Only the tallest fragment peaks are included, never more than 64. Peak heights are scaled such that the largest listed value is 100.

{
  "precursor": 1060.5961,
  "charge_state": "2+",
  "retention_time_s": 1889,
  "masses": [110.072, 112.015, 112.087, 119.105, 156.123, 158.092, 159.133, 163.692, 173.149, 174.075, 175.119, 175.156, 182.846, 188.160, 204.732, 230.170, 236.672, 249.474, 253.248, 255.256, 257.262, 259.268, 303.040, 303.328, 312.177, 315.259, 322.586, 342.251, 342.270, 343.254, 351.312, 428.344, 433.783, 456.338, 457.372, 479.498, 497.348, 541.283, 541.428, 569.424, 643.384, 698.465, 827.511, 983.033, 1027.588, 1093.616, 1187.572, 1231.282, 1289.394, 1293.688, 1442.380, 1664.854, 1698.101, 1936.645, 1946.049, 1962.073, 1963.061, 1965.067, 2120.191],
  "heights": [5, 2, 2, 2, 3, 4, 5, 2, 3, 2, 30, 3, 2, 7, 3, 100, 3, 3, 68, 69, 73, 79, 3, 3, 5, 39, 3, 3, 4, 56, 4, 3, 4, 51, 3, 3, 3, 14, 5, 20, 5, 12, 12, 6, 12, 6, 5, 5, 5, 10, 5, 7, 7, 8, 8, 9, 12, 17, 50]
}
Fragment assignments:
* 175.119 = y(1)
* 312.177 = y(2)
* 541.283 = y(4)
* 1027.588 = y(6)
* 1293.688 = y(8)
* 1664.854 = y(11)
* 343.254 = b(1)
* 456.338 = b(2)
* 569.424 = b(3)
* 698.465 = b(4)
* 827.511 = b(5)
* 1093.616 = b(7)
* 158.092 = y(1)-NH3
* 315.259 = a(1)
* 428.344 = a(2)
* 541.428 = a(3)
* 2120.191 = precursor
* 110.072 = imm(H)
* 112.087 = imm(R-NH3)
* 230.170 = cleaved tag
Candidate: [+229.1629]-ILLEEHEK[+229.1629]ETQHR [99%]
Modified residues: a TMT 6/10/11-plex tag on the N-terminus and a TMT 6/10/11-plex tag on K8
Elemental formula: C87[13C]8H156N24[15N]2O28
Theoretical neutral mass: 2119.1791 Da
Precursor error: -0.7 ppm
Intensity explained: 49%
Organism: Pisum sativum
Precursor neutral mass: 2119.178 Da

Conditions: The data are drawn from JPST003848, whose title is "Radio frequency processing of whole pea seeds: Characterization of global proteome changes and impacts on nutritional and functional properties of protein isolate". Species: Lathyrus oleraceus subsp. oleraceus. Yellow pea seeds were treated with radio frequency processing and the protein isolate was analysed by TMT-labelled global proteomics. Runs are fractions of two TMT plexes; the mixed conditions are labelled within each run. Recorded for this sample: material: seed protein isolate. The proteins had been digested by trypsin. MS used: Q Exactive.